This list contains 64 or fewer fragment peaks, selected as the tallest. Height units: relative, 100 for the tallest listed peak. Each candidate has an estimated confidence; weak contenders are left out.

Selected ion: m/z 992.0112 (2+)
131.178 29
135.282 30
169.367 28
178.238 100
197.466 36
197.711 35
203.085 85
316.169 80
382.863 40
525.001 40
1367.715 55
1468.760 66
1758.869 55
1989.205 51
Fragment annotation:
mz,ion
1367.72,y12
1468.76,y13
203.09,b2
316.17,b3
Putative peptide: MAIAQTEYETQVSVLTAK, 60%; or something else, 40%
Precursor neutral mass: 1982.008 Da

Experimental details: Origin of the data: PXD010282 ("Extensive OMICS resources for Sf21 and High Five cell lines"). The study's record names Spodoptera frugiperda and Trichoplusia ni. Proteins were proteolysed with trypsin. These are deconvoluted peaks, so an ion of higher charge, the precursor included, can appear at its 1+ m/z.